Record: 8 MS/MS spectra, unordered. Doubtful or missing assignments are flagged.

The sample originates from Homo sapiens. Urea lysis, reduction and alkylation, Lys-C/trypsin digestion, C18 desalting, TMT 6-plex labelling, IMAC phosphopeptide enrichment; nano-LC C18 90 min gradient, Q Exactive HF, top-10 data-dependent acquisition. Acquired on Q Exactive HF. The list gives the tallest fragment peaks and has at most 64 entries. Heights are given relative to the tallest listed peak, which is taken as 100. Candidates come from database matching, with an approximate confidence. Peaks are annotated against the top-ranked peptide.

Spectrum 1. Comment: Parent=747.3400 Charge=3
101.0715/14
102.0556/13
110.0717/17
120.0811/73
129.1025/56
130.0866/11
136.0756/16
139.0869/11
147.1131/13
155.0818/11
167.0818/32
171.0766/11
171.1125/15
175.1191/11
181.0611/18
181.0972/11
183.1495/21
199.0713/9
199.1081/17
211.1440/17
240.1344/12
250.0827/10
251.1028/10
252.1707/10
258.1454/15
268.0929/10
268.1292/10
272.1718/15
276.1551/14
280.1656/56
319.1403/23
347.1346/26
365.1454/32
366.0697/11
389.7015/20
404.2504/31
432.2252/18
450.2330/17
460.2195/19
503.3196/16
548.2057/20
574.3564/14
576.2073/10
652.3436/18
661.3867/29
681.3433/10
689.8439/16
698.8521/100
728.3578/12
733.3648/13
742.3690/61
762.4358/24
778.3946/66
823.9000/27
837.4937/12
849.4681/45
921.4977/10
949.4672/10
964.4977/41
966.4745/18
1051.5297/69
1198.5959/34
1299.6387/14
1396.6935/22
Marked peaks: a1 = 102.0556; imm(F) = 120.0811; y1-H2O = 129.1025; y1-NH3 = 130.0866; imm(Y) = 136.0756; y1 = 147.1131; int AV = 171.1125; int PT-H2O = 181.0972; int PL-CO = 183.1495; b2-H2O = 199.0713; int PT = 199.1081; int PL = 211.1440; int YS = 251.1028; y2-H2O = 258.1454; y2 = 276.1551; b3-H2O = 366.0697; y3 = 404.2504; y4 = 503.3196; y5 = 574.3564; b5-H2O = 576.2073; y6 = 661.3867; y13-H2O 2+ = 689.8439; y13 2+ = 698.8521; y14-H2O 2+ = 733.3648; y14 2+ = 742.3690; y7 = 762.4358; y15 2+ = 823.9000; y8 = 849.4681; y9 = 964.4977; y10 = 1051.5297; y11 = 1198.5959; y12 = 1299.6387; y13 = 1396.6935
Interpretation: ESS[Phospho]PLYSPTFSDSTSAVKEK (prob. 80%) / ES[Phospho]SPLYSPTFSDSTSAVKEK (prob. 20%)

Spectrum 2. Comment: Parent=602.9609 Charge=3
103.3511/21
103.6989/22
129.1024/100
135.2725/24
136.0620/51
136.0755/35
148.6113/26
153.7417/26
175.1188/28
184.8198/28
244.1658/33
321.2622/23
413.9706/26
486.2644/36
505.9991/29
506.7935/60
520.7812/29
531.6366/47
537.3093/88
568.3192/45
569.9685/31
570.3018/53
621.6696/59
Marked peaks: no ion series assigned
Interpretation: unidentified

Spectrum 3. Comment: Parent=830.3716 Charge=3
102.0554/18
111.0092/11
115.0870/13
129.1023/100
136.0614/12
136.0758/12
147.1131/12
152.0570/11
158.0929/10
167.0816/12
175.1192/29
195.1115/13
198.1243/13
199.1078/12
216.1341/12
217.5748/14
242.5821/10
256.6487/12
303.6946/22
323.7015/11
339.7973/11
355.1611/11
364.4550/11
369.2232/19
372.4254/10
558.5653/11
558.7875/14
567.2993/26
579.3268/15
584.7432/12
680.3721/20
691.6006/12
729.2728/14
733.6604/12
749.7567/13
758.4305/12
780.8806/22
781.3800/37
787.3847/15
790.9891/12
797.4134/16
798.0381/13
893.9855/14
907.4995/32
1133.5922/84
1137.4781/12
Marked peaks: no ion series assigned
Interpretation: no confident match

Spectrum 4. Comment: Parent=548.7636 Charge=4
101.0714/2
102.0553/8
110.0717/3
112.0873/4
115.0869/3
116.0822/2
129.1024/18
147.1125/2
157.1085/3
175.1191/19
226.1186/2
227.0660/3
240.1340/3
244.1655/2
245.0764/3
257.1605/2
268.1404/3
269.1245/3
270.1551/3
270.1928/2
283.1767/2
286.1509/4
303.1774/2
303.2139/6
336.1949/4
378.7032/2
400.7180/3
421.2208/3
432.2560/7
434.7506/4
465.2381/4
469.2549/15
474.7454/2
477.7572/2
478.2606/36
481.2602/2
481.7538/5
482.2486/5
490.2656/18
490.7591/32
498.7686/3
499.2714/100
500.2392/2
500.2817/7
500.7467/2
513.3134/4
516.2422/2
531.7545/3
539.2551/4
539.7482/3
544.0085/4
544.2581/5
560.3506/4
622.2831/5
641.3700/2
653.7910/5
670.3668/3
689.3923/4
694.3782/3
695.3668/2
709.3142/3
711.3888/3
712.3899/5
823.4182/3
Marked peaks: no ion series assigned
Interpretation: unknown

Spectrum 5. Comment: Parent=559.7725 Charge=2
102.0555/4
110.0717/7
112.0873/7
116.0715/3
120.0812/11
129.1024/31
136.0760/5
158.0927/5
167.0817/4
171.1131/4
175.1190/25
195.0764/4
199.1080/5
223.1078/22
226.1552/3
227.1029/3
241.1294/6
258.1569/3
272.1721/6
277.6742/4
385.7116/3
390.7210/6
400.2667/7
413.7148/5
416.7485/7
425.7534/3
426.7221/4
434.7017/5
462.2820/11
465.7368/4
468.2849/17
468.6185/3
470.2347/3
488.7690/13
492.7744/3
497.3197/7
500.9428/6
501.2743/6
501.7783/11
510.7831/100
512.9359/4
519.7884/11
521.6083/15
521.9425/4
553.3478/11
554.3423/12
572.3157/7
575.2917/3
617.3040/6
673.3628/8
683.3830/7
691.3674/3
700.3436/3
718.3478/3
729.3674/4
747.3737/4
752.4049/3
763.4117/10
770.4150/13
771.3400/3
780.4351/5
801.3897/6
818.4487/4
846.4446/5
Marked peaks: no ion series assigned
Interpretation: no confident match

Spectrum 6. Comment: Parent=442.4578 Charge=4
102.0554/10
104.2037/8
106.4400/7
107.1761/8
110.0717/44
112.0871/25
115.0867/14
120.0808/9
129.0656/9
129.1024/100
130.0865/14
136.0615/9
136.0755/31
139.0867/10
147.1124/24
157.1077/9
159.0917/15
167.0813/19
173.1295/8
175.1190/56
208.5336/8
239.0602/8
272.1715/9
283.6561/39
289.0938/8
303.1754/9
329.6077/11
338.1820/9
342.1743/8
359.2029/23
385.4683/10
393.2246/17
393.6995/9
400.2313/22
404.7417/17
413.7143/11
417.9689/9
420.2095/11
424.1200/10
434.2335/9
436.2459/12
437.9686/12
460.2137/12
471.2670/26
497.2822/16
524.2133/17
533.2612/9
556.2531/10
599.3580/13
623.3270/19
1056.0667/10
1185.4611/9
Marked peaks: no ion series assigned
Interpretation: unidentified

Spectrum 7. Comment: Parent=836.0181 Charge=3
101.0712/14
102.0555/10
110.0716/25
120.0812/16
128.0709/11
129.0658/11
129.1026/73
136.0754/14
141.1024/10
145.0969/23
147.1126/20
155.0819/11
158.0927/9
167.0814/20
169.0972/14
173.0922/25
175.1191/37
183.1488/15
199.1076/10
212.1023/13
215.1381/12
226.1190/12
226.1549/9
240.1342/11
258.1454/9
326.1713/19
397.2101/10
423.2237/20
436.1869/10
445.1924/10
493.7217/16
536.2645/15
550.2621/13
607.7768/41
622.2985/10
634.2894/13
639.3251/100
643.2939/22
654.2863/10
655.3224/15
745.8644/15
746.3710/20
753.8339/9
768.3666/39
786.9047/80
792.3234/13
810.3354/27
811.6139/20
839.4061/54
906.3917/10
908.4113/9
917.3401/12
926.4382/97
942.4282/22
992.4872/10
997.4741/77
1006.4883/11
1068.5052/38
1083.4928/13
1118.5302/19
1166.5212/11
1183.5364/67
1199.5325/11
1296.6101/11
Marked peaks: no ion series assigned
Interpretation: unassigned

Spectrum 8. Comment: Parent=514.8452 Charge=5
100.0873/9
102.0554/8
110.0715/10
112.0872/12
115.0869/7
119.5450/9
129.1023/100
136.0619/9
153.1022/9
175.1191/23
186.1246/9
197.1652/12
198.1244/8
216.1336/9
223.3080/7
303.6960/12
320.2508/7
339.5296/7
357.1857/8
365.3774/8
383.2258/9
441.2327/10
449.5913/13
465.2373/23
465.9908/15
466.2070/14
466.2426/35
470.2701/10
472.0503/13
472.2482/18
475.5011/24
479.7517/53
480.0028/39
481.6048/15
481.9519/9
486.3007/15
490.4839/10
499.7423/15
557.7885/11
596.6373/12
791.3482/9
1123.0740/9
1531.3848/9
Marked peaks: no ion series assigned
Interpretation: not identified